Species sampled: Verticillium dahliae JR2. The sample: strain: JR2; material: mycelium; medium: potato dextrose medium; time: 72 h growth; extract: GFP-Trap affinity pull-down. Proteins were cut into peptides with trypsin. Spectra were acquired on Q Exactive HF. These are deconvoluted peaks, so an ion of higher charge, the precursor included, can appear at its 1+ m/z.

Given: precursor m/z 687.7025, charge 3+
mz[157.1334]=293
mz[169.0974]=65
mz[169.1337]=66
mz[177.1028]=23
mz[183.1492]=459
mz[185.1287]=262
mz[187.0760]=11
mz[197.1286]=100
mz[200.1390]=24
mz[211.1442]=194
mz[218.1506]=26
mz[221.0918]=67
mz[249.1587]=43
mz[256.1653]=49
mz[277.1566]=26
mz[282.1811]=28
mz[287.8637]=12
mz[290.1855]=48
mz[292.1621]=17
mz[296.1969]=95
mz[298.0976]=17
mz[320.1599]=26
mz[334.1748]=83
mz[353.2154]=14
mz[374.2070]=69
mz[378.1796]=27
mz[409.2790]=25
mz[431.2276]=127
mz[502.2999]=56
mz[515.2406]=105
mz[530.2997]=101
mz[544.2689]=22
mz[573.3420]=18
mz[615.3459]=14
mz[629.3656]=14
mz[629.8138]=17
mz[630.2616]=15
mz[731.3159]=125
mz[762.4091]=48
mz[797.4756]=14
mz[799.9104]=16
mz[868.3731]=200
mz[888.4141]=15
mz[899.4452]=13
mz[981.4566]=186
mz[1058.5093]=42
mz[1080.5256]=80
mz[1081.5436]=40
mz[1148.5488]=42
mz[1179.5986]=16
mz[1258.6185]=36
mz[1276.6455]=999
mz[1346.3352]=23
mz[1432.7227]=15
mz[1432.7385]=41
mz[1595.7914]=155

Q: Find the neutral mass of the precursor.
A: Multiplying (m/z − 1.00728) by 3 gives a neutral mass of 2060.086 Da.

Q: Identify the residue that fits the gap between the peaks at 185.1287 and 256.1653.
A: The gap is 71.0366, which matches alanine (A), residue mass 71.0371.

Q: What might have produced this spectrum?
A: {"AIAPIYGVPVVLHTDHC(cam)AK": "99%"}

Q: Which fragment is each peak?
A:
157.1334  a2+
169.0974  internal-AP
169.1337  internal-VP-CO
183.1492  internal-PI-CO
185.1287  b2+
197.1286  internal-VP
200.1390  y2-H2O+
211.1442  internal-PI
218.1506  y2+
221.0918  internal-YG
249.1587  internal-IY-CO
256.1653  b3+
277.1566  internal-IY
282.1811  internal-IAP
296.1969  internal-VPV
298.0976  internal-HC(cam)
320.1599  internal-YGV
334.1748  internal-IYG
353.2154  b4+
374.2070  internal-PIY
378.1796  y3+
409.2790  internal-PVVL
431.2276  internal-PIYG
515.2406  y4+
530.2997  internal-PIYGV
629.3656  b6+
629.8138  y11-H2O++
630.2616  y5+
731.3159  y6+
868.3731  y7+
981.4566  y8+
1080.5256  y9+
1179.5986  y10+
1276.6455  y11+
1432.7385  y13+
1595.7914  y14+